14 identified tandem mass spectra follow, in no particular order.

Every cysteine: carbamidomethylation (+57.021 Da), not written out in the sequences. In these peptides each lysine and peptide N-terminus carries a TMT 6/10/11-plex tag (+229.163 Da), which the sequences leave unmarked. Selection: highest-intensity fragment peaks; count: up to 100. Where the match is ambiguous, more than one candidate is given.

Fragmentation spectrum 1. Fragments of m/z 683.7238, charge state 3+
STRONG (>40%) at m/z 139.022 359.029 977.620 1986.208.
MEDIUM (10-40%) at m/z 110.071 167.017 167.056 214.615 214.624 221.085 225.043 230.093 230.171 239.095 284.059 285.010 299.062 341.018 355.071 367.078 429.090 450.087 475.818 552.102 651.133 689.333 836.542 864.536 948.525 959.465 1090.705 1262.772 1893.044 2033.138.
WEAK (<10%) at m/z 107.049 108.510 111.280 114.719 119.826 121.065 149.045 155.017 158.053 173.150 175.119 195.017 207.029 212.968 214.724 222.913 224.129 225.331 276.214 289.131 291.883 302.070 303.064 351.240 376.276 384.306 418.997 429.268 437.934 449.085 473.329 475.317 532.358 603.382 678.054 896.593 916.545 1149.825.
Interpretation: NKYLINGVNANNTR (confidence 0.90)
Protein's organism: Homo sapiens | Precursor neutral mass: 2048.150 Da
Marked peaks: 175.119 y1 | 689.333 y6 | 959.465 y9 | 351.240 b2++ | 864.536 b3 | 977.620 b4 | 1090.705 b5 | 836.542 a3 | 678.054 parent-NH3+++ | 230.171 tag ion

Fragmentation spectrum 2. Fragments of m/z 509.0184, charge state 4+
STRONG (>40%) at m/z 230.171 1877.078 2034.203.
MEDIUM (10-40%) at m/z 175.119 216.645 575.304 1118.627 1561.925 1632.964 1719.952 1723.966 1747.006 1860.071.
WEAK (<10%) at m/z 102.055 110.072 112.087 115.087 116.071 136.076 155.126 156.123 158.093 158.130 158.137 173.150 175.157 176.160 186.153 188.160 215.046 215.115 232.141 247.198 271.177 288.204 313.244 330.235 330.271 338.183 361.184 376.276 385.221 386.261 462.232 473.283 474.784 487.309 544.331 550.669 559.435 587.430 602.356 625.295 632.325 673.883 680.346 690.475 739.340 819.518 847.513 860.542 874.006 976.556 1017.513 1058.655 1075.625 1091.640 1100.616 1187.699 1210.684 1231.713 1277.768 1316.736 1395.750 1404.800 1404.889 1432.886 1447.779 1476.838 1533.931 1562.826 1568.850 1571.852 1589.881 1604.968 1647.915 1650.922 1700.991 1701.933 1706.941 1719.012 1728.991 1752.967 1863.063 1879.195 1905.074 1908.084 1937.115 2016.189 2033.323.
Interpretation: M[Oxidation]FNGEKINYTEGR (confidence 0.90)
Protein's organism: Homo sapiens | Precursor neutral mass: 2032.044 Da
Marked peaks: 175.119 y1 | 232.141 y2 | 361.184 y3 | 462.232 y4 | 625.295 y5 | 739.340 y6 | 1395.750 y10 | 158.093 y1-NH3 | 215.115 y2-NH3 | 102.055 immonium E | 112.087 immonium R-NH3 | 136.076 immonium Y | 230.171 tag ion

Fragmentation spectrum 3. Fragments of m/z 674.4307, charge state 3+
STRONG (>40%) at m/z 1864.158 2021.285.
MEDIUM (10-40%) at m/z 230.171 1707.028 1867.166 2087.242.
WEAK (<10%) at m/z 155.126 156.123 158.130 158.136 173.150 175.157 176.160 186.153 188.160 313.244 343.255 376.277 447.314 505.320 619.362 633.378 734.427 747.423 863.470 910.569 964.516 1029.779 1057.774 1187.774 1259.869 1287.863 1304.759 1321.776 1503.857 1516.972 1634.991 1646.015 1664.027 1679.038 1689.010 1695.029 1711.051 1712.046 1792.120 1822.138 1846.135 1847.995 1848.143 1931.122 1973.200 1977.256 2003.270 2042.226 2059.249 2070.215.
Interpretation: LKKTETQEK (confidence 0.90)
Precursor neutral mass: 2020.270 Da
Marked peaks: 376.277 y1 | 505.320 y2 | 633.378 y3 | 734.427 y4 | 863.470 y5 | 964.516 y6 | 1321.776 y7 | 1679.038 y8 | 343.255 b1 | 1057.774 b3 | 1287.863 b5 | 1516.972 b7 | 1646.015 b8 | 1304.759 y7-NH3 | 1029.779 a3 | 1259.869 a5 | 2021.285 parent | 230.171 tag ion

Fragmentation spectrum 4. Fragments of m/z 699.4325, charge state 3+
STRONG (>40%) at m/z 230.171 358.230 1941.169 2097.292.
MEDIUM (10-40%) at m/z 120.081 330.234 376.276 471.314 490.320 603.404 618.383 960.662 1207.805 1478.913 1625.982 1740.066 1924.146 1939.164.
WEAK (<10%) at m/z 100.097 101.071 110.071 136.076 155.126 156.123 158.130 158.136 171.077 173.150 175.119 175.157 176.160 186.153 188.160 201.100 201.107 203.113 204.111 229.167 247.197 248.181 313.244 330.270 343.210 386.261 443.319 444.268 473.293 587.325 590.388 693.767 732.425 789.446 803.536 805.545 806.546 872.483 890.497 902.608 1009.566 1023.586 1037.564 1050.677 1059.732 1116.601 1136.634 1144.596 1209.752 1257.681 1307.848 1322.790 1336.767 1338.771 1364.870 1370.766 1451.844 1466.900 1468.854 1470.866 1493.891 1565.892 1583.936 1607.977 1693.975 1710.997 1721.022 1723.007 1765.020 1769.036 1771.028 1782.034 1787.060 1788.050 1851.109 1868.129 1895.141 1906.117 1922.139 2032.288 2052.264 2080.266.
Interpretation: QIFNGTFVKLNK (confidence 0.99)
Protein's organism: Homo sapiens | Precursor neutral mass: 2095.276 Da
Marked peaks: 376.276 y1 | 490.320 y2 | 603.404 y3 | 960.662 y4 | 1059.732 y5 | 1307.848 y7 | 1364.870 y8 | 1478.913 y9 | 1625.982 y10 | 358.230 b1 | 471.314 b2 | 618.383 b3 | 732.425 b4 | 789.446 b5 | 890.497 b6 | 1037.564 b7 | 1136.634 b8 | 1493.891 b9 | 1721.022 b11 | 473.293 y2-NH3 | 1607.977 y10-H2O | 872.483 b6-H2O | 330.234 a1 | 443.319 a2 | 590.388 a3 | 1009.566 a7 | 101.071 immonium Q | 120.081 immonium F | 230.171 tag ion

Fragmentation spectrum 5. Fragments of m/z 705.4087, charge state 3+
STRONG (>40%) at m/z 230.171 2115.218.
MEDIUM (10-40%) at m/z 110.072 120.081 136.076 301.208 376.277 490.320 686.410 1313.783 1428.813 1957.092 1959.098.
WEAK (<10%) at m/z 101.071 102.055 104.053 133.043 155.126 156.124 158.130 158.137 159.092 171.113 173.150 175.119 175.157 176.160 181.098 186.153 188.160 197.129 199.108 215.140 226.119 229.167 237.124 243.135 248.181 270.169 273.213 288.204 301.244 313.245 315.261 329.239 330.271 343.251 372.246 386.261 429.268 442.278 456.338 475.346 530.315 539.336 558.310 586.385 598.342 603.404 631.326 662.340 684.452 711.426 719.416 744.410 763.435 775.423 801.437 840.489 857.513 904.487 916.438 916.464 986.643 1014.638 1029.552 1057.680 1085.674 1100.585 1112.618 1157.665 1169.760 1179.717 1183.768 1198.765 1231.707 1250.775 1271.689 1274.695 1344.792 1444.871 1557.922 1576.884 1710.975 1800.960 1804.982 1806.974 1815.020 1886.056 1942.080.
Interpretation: AAGEVKALDDFYK (confidence 0.99)
Protein's organism: Homo sapiens | Precursor neutral mass: 2113.204 Da
Marked peaks: 376.277 y1 | 539.336 y2 | 686.410 y3 | 801.437 y4 | 916.464 y5 | 1029.552 y6 | 1100.585 y7 | 301.208 b1 | 372.246 b2 | 429.268 b3 | 558.310 b4 | 1014.638 b6 | 1085.674 b7 | 1198.765 b8 | 1313.783 b9 | 1428.813 b10 | 273.213 a1 | 530.315 a4 | 986.643 a6 | 1057.680 a7 | 102.055 immonium E | 120.081 immonium F | 136.076 immonium Y | 230.171 tag ion

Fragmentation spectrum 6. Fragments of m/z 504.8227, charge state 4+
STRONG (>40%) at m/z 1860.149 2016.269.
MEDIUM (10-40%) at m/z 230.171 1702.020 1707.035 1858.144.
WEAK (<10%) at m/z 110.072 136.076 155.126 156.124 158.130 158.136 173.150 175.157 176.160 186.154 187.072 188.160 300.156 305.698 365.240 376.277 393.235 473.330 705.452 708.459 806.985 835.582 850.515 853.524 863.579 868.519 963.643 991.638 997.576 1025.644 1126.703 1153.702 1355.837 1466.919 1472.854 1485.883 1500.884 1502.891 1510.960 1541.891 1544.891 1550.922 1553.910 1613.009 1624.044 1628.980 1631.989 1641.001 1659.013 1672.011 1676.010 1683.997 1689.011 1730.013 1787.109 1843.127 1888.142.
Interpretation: YLKQYKEK (confidence 0.90)
Protein's organism: Homo sapiens | Precursor neutral mass: 2015.262 Da
Marked peaks: 376.277 y1 | 1025.644 y4 | 1153.702 y5 | 1510.960 y6 | 1624.044 y7 | 393.235 b1 | 863.579 b3 | 991.638 b4 | 1641.001 b7 | 365.240 a1 | 835.582 a3 | 963.643 a4 | 1613.009 a7 | 2016.269 parent | 136.076 immonium Y | 230.171 tag ion

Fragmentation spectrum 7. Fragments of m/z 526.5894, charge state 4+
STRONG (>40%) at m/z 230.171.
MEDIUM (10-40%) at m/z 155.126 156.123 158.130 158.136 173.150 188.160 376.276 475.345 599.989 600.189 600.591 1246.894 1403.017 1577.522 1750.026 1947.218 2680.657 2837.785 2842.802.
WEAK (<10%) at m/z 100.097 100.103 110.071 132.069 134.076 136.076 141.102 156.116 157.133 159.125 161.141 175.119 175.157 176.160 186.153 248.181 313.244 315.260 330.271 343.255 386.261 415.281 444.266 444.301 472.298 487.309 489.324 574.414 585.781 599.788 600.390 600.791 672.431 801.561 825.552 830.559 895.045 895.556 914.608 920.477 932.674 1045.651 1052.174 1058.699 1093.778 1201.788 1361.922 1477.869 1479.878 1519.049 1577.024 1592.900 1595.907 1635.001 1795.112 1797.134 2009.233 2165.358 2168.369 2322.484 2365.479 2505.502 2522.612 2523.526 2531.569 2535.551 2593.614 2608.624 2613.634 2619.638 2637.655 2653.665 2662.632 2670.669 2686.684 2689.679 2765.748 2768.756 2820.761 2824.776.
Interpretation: VDKLMPEKVK (confidence 0.90)
Protein's organism: Homo sapiens | Precursor neutral mass: 2102.328 Da
Marked peaks: 376.276 y1 | 475.345 y2 | 1058.699 y5 | 444.266 b2 | 914.608 b4 | 1045.651 b5 | 1052.174 parent++ | 230.171 tag ion

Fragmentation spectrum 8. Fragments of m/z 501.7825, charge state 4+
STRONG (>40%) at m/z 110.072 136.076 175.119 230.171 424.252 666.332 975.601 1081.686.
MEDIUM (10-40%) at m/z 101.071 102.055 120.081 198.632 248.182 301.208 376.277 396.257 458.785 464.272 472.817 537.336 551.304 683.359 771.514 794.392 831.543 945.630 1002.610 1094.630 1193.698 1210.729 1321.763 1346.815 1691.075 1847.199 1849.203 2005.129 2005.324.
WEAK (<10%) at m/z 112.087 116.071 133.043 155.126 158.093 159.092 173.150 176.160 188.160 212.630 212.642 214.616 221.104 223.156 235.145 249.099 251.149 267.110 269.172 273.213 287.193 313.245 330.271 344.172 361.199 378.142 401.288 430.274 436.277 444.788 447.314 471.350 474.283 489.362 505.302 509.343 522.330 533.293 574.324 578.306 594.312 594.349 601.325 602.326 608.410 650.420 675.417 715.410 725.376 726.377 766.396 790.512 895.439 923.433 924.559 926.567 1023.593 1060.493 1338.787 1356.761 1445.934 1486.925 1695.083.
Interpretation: AYSDQEHIKLWR (confidence 0.99)
Protein's organism: Homo sapiens | Precursor neutral mass: 2003.101 Da
Marked peaks: 175.119 y1 | 361.199 y2 | 474.283 y3 | 831.543 y4 | 472.817 y5++ | 1081.686 y6 | 1210.729 y7 | 1338.787 y8 | 301.208 b1 | 464.272 b2 | 551.304 b3 | 666.332 b4 | 794.392 b5 | 923.433 b6 | 1060.493 b7 | 158.093 y1-NH3 | 344.172 y2-NH3 | 1193.698 y7-NH3 | 1321.763 y8-NH3 | 533.293 b3-H2O | 273.213 a1 | 436.277 a2 | 766.396 a5 | 895.439 a6 | 608.410 internal HIK | 101.071 immonium Q | 102.055 immonium E | 110.072 immonium H | 112.087 immonium R-NH3 | 136.076 immonium Y | 159.092 immonium W | 230.171 tag ion

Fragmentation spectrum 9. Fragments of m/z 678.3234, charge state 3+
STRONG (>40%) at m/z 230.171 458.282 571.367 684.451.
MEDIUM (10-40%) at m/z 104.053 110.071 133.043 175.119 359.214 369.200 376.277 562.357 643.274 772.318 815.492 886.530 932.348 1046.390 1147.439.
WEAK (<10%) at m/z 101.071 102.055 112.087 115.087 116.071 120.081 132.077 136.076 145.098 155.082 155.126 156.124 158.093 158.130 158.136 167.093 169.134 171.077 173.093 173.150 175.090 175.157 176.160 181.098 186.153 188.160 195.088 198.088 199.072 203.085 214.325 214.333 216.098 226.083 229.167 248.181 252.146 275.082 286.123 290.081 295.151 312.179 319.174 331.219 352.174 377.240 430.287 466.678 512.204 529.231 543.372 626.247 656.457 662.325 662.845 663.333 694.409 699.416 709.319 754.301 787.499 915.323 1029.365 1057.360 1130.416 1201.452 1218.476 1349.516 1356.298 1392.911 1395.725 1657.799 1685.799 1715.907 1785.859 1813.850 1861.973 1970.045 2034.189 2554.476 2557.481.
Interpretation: EVIIMATNCENCGHR (confidence 0.99)
Protein's organism: Homo sapiens | Precursor neutral mass: 2031.948 Da
Marked peaks: 175.119 y1 | 312.179 y2 | 369.200 y3 | 529.231 y4 | 643.274 y5 | 772.318 y6 | 932.348 y7 | 466.678 y7++ | 1046.390 y8 | 1147.439 y9 | 1218.476 y10 | 1349.516 y11 | 359.214 b1 | 458.282 b2 | 571.367 b3 | 684.451 b4 | 815.492 b5 | 886.530 b6 | 158.093 y1-NH3 | 295.151 y2-NH3 | 352.174 y3-NH3 | 512.204 y4-NH3 | 626.247 y5-NH3 | 754.301 y6-H2O | 915.323 y7-NH3 | 1029.365 y8-NH3 | 1130.416 y9-NH3 | 1201.452 y10-NH3 | 331.219 a1 | 430.287 a2 | 543.372 a3 | 656.457 a4 | 787.499 a5 | 145.098 internal AT-CO | 155.082 internal AT-H2O | 167.093 internal GH-CO | 173.093 internal AT | 175.090 internal MA-CO | 195.088 internal GH | 198.088 internal TN-H2O | 203.085 internal MA | 216.098 internal TN | 275.082 internal NC | 290.081 internal CE | 102.055 immonium E | 104.053 immonium M | 110.071 immonium H | 112.087 immonium R-NH3 | 133.043 immonium C(cam) | 230.171 tag ion

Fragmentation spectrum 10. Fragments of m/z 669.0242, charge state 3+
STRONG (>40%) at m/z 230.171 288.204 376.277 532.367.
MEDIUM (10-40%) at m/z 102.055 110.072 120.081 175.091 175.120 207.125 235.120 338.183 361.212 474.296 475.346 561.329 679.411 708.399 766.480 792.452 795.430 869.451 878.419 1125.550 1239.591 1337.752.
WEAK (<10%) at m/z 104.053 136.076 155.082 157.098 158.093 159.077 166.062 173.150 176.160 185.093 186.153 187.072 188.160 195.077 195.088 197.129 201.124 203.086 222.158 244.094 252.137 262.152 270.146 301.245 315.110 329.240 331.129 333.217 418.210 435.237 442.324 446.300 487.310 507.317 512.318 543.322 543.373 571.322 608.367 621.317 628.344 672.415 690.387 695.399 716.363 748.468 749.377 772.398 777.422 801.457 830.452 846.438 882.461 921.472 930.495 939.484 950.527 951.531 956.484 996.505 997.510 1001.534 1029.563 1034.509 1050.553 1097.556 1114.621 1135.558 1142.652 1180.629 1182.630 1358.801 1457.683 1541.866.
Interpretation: MISFSSGGENPHGVK (confidence 0.99)
Protein's organism: Homo sapiens | Precursor neutral mass: 2004.051 Da
Marked peaks: 376.277 y1 | 475.346 y2 | 532.367 y3 | 766.480 y5 | 361.212 b1 | 474.296 b2 | 561.329 b3 | 708.399 b4 | 795.430 b5 | 882.461 b6 | 939.484 b7 | 996.505 b8 | 1125.550 b9 | 1239.591 b10 | 543.322 b3-H2O | 690.387 b4-H2O | 777.422 b5-H2O | 921.472 b7-H2O | 333.217 a1 | 446.300 a2 | 1097.556 a9 | 244.094 internal GGE | 102.055 immonium E | 104.053 immonium M | 110.072 immonium H | 120.081 immonium F | 230.171 tag ion

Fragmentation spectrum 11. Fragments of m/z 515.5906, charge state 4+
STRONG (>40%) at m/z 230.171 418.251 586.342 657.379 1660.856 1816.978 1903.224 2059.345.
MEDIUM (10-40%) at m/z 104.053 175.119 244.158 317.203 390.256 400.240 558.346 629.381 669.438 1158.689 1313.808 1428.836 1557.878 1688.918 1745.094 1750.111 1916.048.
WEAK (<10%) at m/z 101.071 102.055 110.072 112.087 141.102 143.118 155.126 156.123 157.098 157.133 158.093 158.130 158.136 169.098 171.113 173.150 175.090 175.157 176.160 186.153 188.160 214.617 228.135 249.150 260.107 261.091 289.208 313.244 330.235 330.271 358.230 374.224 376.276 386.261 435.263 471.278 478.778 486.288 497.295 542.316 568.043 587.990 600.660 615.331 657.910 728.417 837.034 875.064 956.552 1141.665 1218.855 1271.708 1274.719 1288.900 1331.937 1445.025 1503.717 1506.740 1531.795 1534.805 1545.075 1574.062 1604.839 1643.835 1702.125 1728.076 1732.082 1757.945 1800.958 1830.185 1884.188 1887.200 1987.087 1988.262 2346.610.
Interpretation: QQELIQKKK (confidence 0.90)
Protein's organism: Homo sapiens | Precursor neutral mass: 2058.333 Da
Marked peaks: 376.276 y1 | 1218.855 y4 | 1331.937 y5 | 1445.025 y6 | 1574.062 y7 | 1702.125 y8 | 568.043 y8+++ | 358.230 b1 | 486.288 b2 | 615.331 b3 | 728.417 b4 | 330.235 a1 | 2059.345 parent | 101.071 immonium Q | 102.055 immonium E | 230.171 tag ion

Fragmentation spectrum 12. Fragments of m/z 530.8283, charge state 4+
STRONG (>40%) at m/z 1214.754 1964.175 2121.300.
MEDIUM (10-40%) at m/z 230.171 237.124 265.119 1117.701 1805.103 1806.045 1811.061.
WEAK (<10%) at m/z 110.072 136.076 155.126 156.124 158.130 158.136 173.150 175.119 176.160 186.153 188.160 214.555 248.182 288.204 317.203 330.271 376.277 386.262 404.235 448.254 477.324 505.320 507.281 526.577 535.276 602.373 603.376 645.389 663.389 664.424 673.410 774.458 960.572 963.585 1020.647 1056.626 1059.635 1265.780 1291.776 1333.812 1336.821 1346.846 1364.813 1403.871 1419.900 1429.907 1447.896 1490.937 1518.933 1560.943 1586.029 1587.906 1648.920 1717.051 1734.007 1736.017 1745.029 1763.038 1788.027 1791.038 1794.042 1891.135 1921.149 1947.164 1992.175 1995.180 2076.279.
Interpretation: SSMPKKTAPEK (confidence 0.90)
Protein's organism: Homo sapiens | Precursor neutral mass: 2119.284 Da
Marked peaks: 376.277 y1 | 505.320 y2 | 602.373 y3 | 673.410 y4 | 774.458 y5 | 1586.029 y8 | 317.203 b1 | 404.235 b2 | 535.276 b3 | 1346.846 b6 | 1447.896 b7 | 1518.933 b8 | 1745.029 b10 | 507.281 a3 | 1419.900 a7 | 1490.937 a8 | 526.577 parent-NH3++++ | 230.171 tag ion

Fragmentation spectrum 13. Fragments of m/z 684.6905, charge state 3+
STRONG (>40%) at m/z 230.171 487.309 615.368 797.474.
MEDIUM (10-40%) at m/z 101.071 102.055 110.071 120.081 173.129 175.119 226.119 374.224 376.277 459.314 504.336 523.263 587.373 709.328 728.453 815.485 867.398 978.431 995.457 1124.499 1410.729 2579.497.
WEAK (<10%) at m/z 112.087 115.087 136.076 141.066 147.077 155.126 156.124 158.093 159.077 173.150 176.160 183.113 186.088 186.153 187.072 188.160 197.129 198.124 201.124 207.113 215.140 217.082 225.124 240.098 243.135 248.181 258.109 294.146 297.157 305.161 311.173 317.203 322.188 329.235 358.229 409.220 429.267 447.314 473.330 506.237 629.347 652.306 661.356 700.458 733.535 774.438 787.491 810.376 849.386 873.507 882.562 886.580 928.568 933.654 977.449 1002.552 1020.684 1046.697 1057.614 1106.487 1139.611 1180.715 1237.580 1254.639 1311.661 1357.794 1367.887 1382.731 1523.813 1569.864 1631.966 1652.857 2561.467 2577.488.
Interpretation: SGLQLSLEQGTGENSFR (confidence 0.99)
Protein's organism: Homo sapiens | Precursor neutral mass: 2051.050 Da
Marked peaks: 175.119 y1 | 322.188 y2 | 409.220 y3 | 523.263 y4 | 652.306 y5 | 709.328 y6 | 810.376 y7 | 867.398 y8 | 995.457 y9 | 1124.499 y10 | 1237.580 y11 | 317.203 b1 | 374.224 b2 | 487.309 b3 | 615.368 b4 | 728.453 b5 | 815.485 b6 | 928.568 b7 | 1057.614 b8 | 158.093 y1-NH3 | 305.161 y2-NH3 | 506.237 y4-NH3 | 849.386 y8-H2O | 977.449 y9-H2O | 978.431 y9-NH3 | 1106.487 y10-H2O | 797.474 b6-H2O | 459.314 a3 | 587.373 a4 | 700.458 a5 | 787.491 a6 | 141.066 internal GT-H2O | 159.077 internal GT | 173.129 internal LS-CO | 183.113 internal LS-H2O | 186.088 internal QG | 187.072 internal GE | 201.124 internal LS | 215.140 internal LE-CO | 225.124 internal LE-H2O | 240.098 internal EQ-H2O | 243.135 internal LE | 258.109 internal EQ | 101.071 immonium Q | 102.055 immonium E | 112.087 immonium R-NH3 | 120.081 immonium F | 230.171 tag ion

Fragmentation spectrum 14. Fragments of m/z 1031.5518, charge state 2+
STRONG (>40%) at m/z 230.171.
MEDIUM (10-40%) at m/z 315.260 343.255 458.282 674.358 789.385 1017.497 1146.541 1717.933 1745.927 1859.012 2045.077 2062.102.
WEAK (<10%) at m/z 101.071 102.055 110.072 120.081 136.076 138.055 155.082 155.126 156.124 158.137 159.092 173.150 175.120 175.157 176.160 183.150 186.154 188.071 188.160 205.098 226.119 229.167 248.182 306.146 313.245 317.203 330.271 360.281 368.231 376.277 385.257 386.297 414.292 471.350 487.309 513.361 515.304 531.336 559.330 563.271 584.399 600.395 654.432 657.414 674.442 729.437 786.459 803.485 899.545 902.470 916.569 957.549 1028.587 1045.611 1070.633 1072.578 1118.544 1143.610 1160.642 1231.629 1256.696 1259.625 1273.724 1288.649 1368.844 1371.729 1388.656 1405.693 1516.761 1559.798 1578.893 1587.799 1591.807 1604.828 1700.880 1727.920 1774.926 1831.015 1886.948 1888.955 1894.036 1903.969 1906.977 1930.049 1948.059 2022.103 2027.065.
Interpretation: LDTDDLDEIEKIAN (confidence 0.99)
Precursor neutral mass: 2061.089 Da
Marked peaks: 674.442 y4 | 803.485 y5 | 916.569 y6 | 1045.611 y7 | 1160.642 y8 | 1273.724 y9 | 1604.828 y12 | 343.255 b1 | 458.282 b2 | 559.330 b3 | 674.358 b4 | 789.385 b5 | 902.470 b6 | 1017.497 b7 | 1146.541 b8 | 1259.625 b9 | 1388.656 b10 | 1745.927 b11 | 1859.012 b12 | 1930.049 b13 | 657.414 y4-NH3 | 786.459 y5-NH3 | 899.545 y6-NH3 | 1028.587 y7-NH3 | 1143.610 y8-NH3 | 1256.696 y9-NH3 | 1371.729 y10-NH3 | 1587.799 y12-NH3 | 1727.920 b11-H2O | 315.260 a1 | 531.336 a3 | 1118.544 a8 | 1231.629 a9 | 1717.933 a11 | 1831.015 a12 | 2062.102 parent | 471.350 internal KI | 487.309 internal EK | 600.395 internal IEK | 729.437 internal EIEK | 102.055 immonium E | 230.171 tag ion

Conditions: The sample derives from Homo sapiens. The digesting enzyme was trypsin. Instrument: Q Exactive HF-X. Fragment m/z values are singly charged equivalents where a charge could be assigned, and as recorded otherwise.